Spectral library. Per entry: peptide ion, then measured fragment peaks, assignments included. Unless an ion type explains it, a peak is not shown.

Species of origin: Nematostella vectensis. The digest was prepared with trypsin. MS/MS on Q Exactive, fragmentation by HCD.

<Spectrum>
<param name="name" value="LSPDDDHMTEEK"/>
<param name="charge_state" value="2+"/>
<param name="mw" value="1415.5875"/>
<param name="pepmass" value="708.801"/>
<peaks>
<ion x="110.0716" height="3" annotation="imm H"/>
<ion x="129.1023" height="15" annotation="y1-H2O"/>
<ion x="130.0863" height="8" annotation="y1-NH3"/>
<ion x="147.1127" height="13" annotation="y1"/>
<ion x="157.0971" height="2" annotation="internal SP-CO"/>
<ion x="173.1285" height="16" annotation="a2"/>
<ion x="185.0921" height="5" annotation="internal SP"/>
<ion x="201.1234" height="12" annotation="b2"/>
<ion x="213.0865" height="8" annotation="internal PD"/>
<ion x="258.1445" height="13" annotation="y2-H2O"/>
<ion x="276.1553" height="12" annotation="y2"/>
<ion x="300.1190" height="1" annotation="internal SPD"/>
<ion x="328.1139" height="6" annotation="internal PDD"/>
<ion x="387.1873" height="3" annotation="y3-H2O"/>
<ion x="405.1967" height="2" annotation="y3"/>
<ion x="443.1412" height="7" annotation="internal PDDD"/>
<ion x="502.7043" height="6" annotation="y8++"/>
<ion x="506.2474" height="8" annotation="y4"/>
<ion x="560.2161" height="7" annotation="y9++"/>
<ion x="580.2012" height="5" annotation="internal PDDDH"/>
<ion x="599.7373" height="13" annotation="y10-H2O++"/>
<ion x="608.7426" height="100" annotation="y10++"/>
<ion x="637.2858" height="7" annotation="y5"/>
<ion x="643.2520" height="3" annotation="b6"/>
<ion x="652.2583" height="22" annotation="y11++"/>
<ion x="699.7938" height="4" annotation="precursor-H2O++"/>
<ion x="711.2371" height="4" annotation="internal PDDDHM"/>
<ion x="774.3464" height="11" annotation="y6"/>
<ion x="889.3746" height="6" annotation="y7"/>
<ion x="1004.3979" height="8" annotation="y8"/>
<ion x="1101.4088" height="1" annotation="y9-H2O"/>
<ion x="1119.4236" height="7" annotation="y9"/>
<ion x="1198.4625" height="1" annotation="y10-H2O"/>
<ion x="1216.4790" height="17" annotation="y10"/>
</peaks>
</Spectrum>
How sure: very high

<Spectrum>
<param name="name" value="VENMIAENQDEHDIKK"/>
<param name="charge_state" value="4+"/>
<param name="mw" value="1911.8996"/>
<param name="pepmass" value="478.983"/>
<peaks>
<ion x="147.1131" height="29" annotation="y1"/>
<ion x="201.1235" height="25" annotation="a2"/>
<ion x="229.1181" height="38" annotation="b2"/>
<ion x="275.2081" height="14" annotation="y2"/>
<ion x="343.1607" height="100" annotation="b3"/>
<ion x="388.2915" height="16" annotation="y3"/>
<ion x="446.2064" height="8" annotation="a4"/>
<ion x="474.2015" height="31" annotation="b4"/>
<ion x="498.2437" height="5" annotation="y8-NH3++"/>
<ion x="555.2662" height="11" annotation="y9-NH3++"/>
<ion x="563.7776" height="28" annotation="y9++"/>
<ion x="587.2874" height="9" annotation="b5"/>
<ion x="619.2971" height="17" annotation="y10-H2O++"/>
<ion x="628.2944" height="29" annotation="y10++"/>
<ion x="640.3787" height="8" annotation="y5"/>
<ion x="655.3065" height="14" annotation="y11-NH3++"/>
<ion x="663.8171" height="40" annotation="y11++"/>
<ion x="884.4501" height="11" annotation="y7"/>
</peaks>
</Spectrum>
How sure: very high

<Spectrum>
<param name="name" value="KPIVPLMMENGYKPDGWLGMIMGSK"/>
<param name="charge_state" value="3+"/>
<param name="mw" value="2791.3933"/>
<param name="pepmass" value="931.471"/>
<peaks>
<ion x="209.1283" height="7" annotation="b2-NH3"/>
<ion x="211.1441" height="53" annotation="b4-NH3++"/>
<ion x="226.1549" height="23" annotation="b2"/>
<ion x="234.1448" height="7" annotation="y2"/>
<ion x="291.1659" height="23" annotation="y3"/>
<ion x="292.1654" height="7" annotation="internal YK"/>
<ion x="310.2125" height="25" annotation="internal PIV"/>
<ion x="321.2284" height="28" annotation="b3-H2O"/>
<ion x="339.2393" height="19" annotation="b3"/>
<ion x="342.1835" height="8" annotation="internal PLM"/>
<ion x="410.3139" height="7" annotation="a4"/>
<ion x="420.2968" height="12" annotation="b4-H2O"/>
<ion x="422.2066" height="31" annotation="y4"/>
<ion x="438.3077" height="94" annotation="b4"/>
<ion x="535.2911" height="13" annotation="y5"/>
<ion x="602.2644" height="8" annotation="internal PLMME"/>
<ion x="605.8209" height="6" annotation="b11++"/>
<ion x="646.3127" height="7" annotation="y12++"/>
<ion x="666.3298" height="6" annotation="y6"/>
<ion x="710.3595" height="12" annotation="y13++"/>
<ion x="716.3110" height="6" annotation="internal PLMMEN"/>
<ion x="723.3515" height="21" annotation="y7"/>
<ion x="779.4875" height="7" annotation="b7"/>
<ion x="836.4374" height="16" annotation="y8"/>
<ion x="877.4207" height="6" annotation="y16++"/>
<ion x="925.4703" height="16" annotation="precursor-H2O+++"/>
<ion x="925.8025" height="33" annotation="precursor-NH3+++"/>
<ion x="1007.4634" height="6" annotation="y18++"/>
<ion x="1039.5630" height="7" annotation="b9"/>
<ion x="1072.9923" height="8" annotation="y19++"/>
<ion x="1079.5392" height="29" annotation="y10"/>
<ion x="1169.5415" height="14" annotation="y21-NH3++"/>
<ion x="1178.0555" height="95" annotation="y21++"/>
<ion x="1194.5671" height="7" annotation="y11"/>
<ion x="1210.6296" height="11" annotation="b11"/>
<ion x="1227.5964" height="18" annotation="y22++"/>
<ion x="1273.5997" height="6" annotation="y12-H2O"/>
<ion x="1284.1312" height="8" annotation="y23++"/>
<ion x="1284.6294" height="15" annotation="y23++ 13C"/>
<ion x="1291.6176" height="100" annotation="y12"/>
<ion x="1332.6630" height="16" annotation="y24++"/>
<ion x="1373.6989" height="27" annotation="b12"/>
<ion x="1419.7169" height="12" annotation="y13"/>
</peaks>
</Spectrum>
How sure: very high

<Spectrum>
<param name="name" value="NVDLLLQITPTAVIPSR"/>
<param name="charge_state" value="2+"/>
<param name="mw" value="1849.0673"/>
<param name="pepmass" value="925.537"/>
<peaks>
<ion x="175.1192" height="22" annotation="y1"/>
<ion x="186.1239" height="21" annotation="a2"/>
<ion x="197.1285" height="10" annotation="internal IT-H2O"/>
<ion x="199.1806" height="6" annotation="internal LL-CO"/>
<ion x="201.1227" height="6" annotation="internal DL-CO"/>
<ion x="211.1438" height="8" annotation="internal IP"/>
<ion x="214.1184" height="43" annotation="b2"/>
<ion x="215.1387" height="8" annotation="internal IT"/>
<ion x="227.1753" height="8" annotation="internal LL"/>
<ion x="229.1176" height="12" annotation="internal DL"/>
<ion x="242.1501" height="9" annotation="internal LQ"/>
<ion x="329.1451" height="67" annotation="b3"/>
<ion x="342.2051" height="17" annotation="internal DLL"/>
<ion x="355.2345" height="6" annotation="internal LLQ"/>
<ion x="359.2035" height="73" annotation="y3"/>
<ion x="414.2336" height="7" annotation="a4"/>
<ion x="425.2046" height="10" annotation="b4-NH3"/>
<ion x="442.2288" height="54" annotation="b4"/>
<ion x="455.2834" height="6" annotation="internal DLLL"/>
<ion x="472.2857" height="23" annotation="y4"/>
<ion x="527.3162" height="12" annotation="a5"/>
<ion x="538.2861" height="15" annotation="b5-NH3"/>
<ion x="555.3129" height="45" annotation="b5"/>
<ion x="651.3693" height="9" annotation="b6-NH3"/>
<ion x="668.3983" height="24" annotation="b6"/>
<ion x="779.4346" height="8" annotation="b7-NH3"/>
<ion x="796.4601" height="16" annotation="b7"/>
<ion x="840.4926" height="76" annotation="y8"/>
<ion x="909.5469" height="9" annotation="b8"/>
<ion x="941.5399" height="100" annotation="y9"/>
<ion x="1010.5918" height="6" annotation="b9"/>
<ion x="1054.6272" height="67" annotation="y10"/>
<ion x="1182.6835" height="66" annotation="y11"/>
<ion x="1295.7672" height="62" annotation="y12"/>
<ion x="1408.8508" height="18" annotation="y13"/>
</peaks>
</Spectrum>
How sure: very high

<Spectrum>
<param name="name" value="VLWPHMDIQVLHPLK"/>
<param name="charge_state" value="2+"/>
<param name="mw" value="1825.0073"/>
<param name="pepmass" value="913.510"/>
<peaks>
<ion x="129.1022" height="32" annotation="y1-H2O"/>
<ion x="147.1127" height="26" annotation="y1"/>
<ion x="159.0918" height="100" annotation="imm W"/>
<ion x="183.1491" height="6" annotation="internal PL-CO"/>
<ion x="185.1646" height="40" annotation="a2"/>
<ion x="211.1436" height="17" annotation="internal PL"/>
<ion x="213.1596" height="72" annotation="b2"/>
<ion x="235.1187" height="49" annotation="internal PH"/>
<ion x="357.2493" height="90" annotation="y3"/>
<ion x="476.2976" height="15" annotation="y4-H2O"/>
<ion x="481.1878" height="16" annotation="internal PHMD"/>
<ion x="494.3118" height="26" annotation="y4"/>
<ion x="607.3918" height="6" annotation="y5"/>
<ion x="665.8689" height="56" annotation="y11++"/>
<ion x="705.3898" height="17" annotation="y12-H2O++"/>
<ion x="714.3934" height="91" annotation="y12++"/>
<ion x="798.9196" height="14" annotation="y13-NH3++"/>
<ion x="807.4340" height="31" annotation="y13++"/>
<ion x="947.6040" height="14" annotation="y8"/>
<ion x="1120.5641" height="7" annotation="b9"/>
<ion x="1193.6748" height="36" annotation="y10"/>
<ion x="1330.7157" height="15" annotation="y11"/>
<ion x="1332.7040" height="15" annotation="b11"/>
<ion x="1427.7848" height="44" annotation="y12"/>
<ion x="1469.7756" height="8" annotation="b12"/>
</peaks>
</Spectrum>
How sure: very high

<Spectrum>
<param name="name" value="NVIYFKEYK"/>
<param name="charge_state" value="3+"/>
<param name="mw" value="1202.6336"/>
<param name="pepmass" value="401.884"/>
<peaks>
<ion x="84.0449" height="6" annotation="imm E-H2O"/>
<ion x="84.0813" height="21" annotation="imm K-NH3"/>
<ion x="86.0969" height="100" annotation="imm L/I"/>
<ion x="87.0557" height="5" annotation="a1"/>
<ion x="102.0552" height="4" annotation="imm E"/>
<ion x="120.0810" height="10" annotation="imm F"/>
<ion x="129.1023" height="36" annotation="y1-H2O"/>
<ion x="130.0864" height="8" annotation="y1-NH3"/>
<ion x="136.0757" height="91" annotation="imm Y"/>
<ion x="147.1126" height="13" annotation="y1"/>
<ion x="186.1235" height="18" annotation="a2"/>
<ion x="214.1183" height="3" annotation="b2"/>
<ion x="249.1595" height="20" annotation="internal IY-CO"/>
<ion x="265.1187" height="18" annotation="internal EY-CO"/>
<ion x="277.1537" height="4" annotation="internal IY"/>
<ion x="293.1132" height="6" annotation="internal EY"/>
<ion x="293.1496" height="3" annotation="y2-NH3"/>
<ion x="310.1753" height="10" annotation="y2"/>
<ion x="357.6945" height="9" annotation="y5++"/>
<ion x="421.2098" height="5" annotation="y3-H2O"/>
<ion x="495.7676" height="6" annotation="y7++"/>
<ion x="567.3160" height="7" annotation="y4"/>
<ion x="714.3815" height="9" annotation="y5"/>
<ion x="877.4423" height="6" annotation="y6"/>
</peaks>
</Spectrum>
How sure: very high